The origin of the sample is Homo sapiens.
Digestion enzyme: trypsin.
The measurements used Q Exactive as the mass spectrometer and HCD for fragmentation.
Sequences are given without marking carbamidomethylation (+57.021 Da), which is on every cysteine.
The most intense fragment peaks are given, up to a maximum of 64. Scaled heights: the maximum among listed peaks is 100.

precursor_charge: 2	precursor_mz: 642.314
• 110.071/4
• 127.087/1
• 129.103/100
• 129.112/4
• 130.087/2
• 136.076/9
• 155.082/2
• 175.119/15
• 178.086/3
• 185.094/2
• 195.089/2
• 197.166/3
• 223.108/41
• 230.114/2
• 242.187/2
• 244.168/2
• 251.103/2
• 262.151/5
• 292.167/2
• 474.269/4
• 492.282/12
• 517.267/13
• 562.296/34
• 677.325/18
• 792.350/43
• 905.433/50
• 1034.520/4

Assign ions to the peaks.
imm(R) at 129.112; imm(Y) at 136.076; y1 at 175.119; a2 at 223.108; int. TQ at 230.114; int. KL at 242.187; b2 at 251.103; y2 at 262.151; int. YK at 292.167; b4-H2O at 474.269; b4 at 492.282; y9²⁺ at 517.267; y5 at 562.296; y6 at 677.325; y7 at 792.350; y8 at 905.433

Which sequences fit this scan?
SYKLDDTQASR (prob. 99%)